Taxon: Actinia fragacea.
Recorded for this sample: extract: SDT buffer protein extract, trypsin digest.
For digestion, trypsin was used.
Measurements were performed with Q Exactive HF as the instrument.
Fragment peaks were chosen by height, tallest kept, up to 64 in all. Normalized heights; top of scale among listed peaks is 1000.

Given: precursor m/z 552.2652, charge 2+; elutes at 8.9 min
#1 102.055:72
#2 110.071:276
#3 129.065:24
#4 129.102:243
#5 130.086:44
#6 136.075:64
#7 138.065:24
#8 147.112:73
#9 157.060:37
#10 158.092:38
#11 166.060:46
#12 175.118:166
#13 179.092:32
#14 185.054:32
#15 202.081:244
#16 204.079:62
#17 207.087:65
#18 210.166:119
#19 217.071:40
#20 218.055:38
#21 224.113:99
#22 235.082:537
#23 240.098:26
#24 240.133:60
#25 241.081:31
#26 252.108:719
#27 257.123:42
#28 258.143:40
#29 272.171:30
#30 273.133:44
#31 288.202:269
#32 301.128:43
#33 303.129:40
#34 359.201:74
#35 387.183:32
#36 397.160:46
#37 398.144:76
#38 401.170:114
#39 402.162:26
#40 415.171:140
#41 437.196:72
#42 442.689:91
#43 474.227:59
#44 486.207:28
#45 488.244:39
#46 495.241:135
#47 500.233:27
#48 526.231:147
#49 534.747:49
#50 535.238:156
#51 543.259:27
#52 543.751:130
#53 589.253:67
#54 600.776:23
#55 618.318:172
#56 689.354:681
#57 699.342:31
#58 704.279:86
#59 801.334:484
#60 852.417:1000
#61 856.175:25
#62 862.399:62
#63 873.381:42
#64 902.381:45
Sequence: NHYASNEIR
How sure: 99%
Modifications: none
Molecular formula: C46H70N16O16
Precursor mass error: +0.3 ppm
Share of listed intensity explained: 64%
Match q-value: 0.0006
Source protein: Spectrin beta chain (LOC116290061, A0A6P8HCV3)
Measured neutral mass: 1102.516 Da
Peak annotations: immonium E 102.055; immonium H 110.071; immonium Y 136.075; y1-NH3 158.092; y1 175.118; internal-SN 202.081; a2 224.113; b2-NH3 235.082; b2 252.108; internal-HY-CO 273.133; y2 288.202; internal-HY 301.128; b3-H2O 397.160; b3-NH3 398.144; internal-ASNE 402.162; b3 415.171; b4 486.207; y8++ 495.241; precursor-H2O++ 543.259; precursor-NH3++ 543.751; y5 618.318; y6 689.354; y7 852.417